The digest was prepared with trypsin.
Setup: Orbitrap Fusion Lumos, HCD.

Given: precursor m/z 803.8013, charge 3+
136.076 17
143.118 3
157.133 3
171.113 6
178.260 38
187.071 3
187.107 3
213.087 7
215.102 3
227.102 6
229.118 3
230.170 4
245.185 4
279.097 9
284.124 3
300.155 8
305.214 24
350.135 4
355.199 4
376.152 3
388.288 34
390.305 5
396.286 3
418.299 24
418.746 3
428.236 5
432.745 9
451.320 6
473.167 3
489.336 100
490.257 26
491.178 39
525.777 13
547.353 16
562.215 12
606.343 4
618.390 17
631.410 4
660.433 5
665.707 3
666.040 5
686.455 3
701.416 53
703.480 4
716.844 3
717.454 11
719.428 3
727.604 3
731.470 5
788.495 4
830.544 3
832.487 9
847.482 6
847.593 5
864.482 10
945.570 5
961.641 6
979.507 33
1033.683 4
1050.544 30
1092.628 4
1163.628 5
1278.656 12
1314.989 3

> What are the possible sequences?
(tmtpro)-LAPDYDALDVANK(tmtpro)IGII [high, 99%]

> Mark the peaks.
m/z 489.336: b2
m/z 701.416: b4
m/z 491.178: internal PDYD
m/z 979.507: b6
m/z 1050.544: b7
m/z 418.299: b1
m/z 305.214: intact tag
m/z 136.076: imm Y
m/z 618.390: internal ANK(tmtpro)
m/z 547.353: internal NK(tmtpro)
m/z 1278.656: b9
m/z 562.215: internal PDYDA
m/z 717.454: internal VANK(tmtpro)
m/z 864.482: b5
m/z 279.097: internal DY
m/z 300.155: internal DAL
m/z 213.087: internal PD
m/z 171.113: internal VA
m/z 961.641: y6
m/z 660.433: internal NK(tmtpro)I
m/z 731.470: internal ANK(tmtpro)I
m/z 847.593: y5
m/z 390.305: a1
m/z 1163.628: b8
m/z 245.185: y2
m/z 350.135: internal YDA
m/z 143.118: internal VA-CO
m/z 376.152: internal PDY
m/z 229.118: internal LD
m/z 187.071: internal DA
m/z 284.124: internal APD
m/z 187.107: internal DV-CO
m/z 215.102: internal DV

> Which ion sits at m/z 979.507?
The ion observed at m/z 979.507 is b6. It represents the first 6 residues (LAPDYD), charge 1+.

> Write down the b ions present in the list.
b1, b2, b4, b5, b6, b7, b8 and b9.

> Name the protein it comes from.
Large ribosomal subunit protein uL23 (Rpl23a, P62751), residues 140 to 156.

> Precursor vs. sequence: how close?
Using the theoretical m/z of 803.8010, one obtains an error of +0.4 ppm.